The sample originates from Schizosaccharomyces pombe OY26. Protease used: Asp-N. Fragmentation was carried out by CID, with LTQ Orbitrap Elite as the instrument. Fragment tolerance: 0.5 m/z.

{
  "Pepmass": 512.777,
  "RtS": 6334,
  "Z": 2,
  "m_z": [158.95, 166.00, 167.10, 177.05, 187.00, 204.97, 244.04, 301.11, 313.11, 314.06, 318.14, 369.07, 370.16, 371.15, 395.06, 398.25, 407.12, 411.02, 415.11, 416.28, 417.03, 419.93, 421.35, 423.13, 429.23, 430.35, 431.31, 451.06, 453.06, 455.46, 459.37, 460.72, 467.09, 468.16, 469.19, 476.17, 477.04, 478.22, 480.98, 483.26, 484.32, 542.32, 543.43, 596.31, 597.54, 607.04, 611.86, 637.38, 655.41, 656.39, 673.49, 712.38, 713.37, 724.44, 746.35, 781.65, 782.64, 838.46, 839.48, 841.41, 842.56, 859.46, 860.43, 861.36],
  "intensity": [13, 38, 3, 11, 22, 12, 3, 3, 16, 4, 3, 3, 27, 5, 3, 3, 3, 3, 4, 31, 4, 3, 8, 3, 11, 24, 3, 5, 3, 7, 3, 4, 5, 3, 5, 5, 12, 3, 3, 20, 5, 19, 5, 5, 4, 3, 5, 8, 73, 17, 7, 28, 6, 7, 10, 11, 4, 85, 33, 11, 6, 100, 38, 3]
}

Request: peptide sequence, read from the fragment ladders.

Precursor m/z = 512.777, charge = 2+, neutral mass = 1023.539 Da.

Reading from the C-terminal end, the y series starts at water plus a proton (19.018):
y1 166.00: +146.98 = F
y2 313.11: +147.11 = F
y3 370.16: +57.05 = G
y4 483.26: +113.10 = L/I
y5 596.31: +113.05 = L/I
y6 724.44: +128.13 = K/Q
y7 781.65: +57.21 = G
y8 838.46: +56.81 = G
MH+ exceeds the last y ion by 186.09, corresponding to a gap, perhaps W, or A + D, or E + G, or S + V

b ions, from the N-terminus, starting at a proton (1.007):
b ion 187.00: +185.99 = a gap, perhaps W, or A + D, or E + G, or S + V
b ion 244.04: +57.04 = G
b ion 301.11: +57.07 = G
b ion 429.23: +128.12 = K/Q
b ion 542.32: +113.09 = L/I
b ion 655.41: +113.09 = L/I
b ion 712.38: +56.97 = G
b ion 859.46: +147.08 = F
Last b -> MH+ - H2O (whole peptide): 147.08 = F

Combined: [185.99 Da]GG(K/Q)LLGFF. These steps give only the mass of each gap. Leu and Ile weigh the same, so both are written L.

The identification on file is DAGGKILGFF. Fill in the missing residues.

The gap of 185.99 is DA, calculated 186.064.
Total: 1023.539 Da calculated, 1023.539 Da from the precursor.

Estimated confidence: 99%
Assigned peaks:
- b9, 859.46
- y8, 838.46
- b7, 655.41
- b9 iso1, 860.43
- y1, 166.00
- y8 iso1, 839.48
- b8, 712.38
- y3, 370.16
- b9(2+), 430.35
- b2, 187.00
- y4, 483.26
- b6, 542.32
- b7 iso1, 656.39
- y2, 313.11
- a2, 158.95
- b9-H2O, 841.41
- y7, 781.65
- b5, 429.23
- b7-H2O, 637.38
- y6, 724.44
- b8 iso1, 713.37
- y5, 596.31
- b6 iso1, 543.43
- y4 iso1, 484.32
- y3 iso1, 371.15
- y7 iso1, 782.64
- b4, 301.11
- b3, 244.04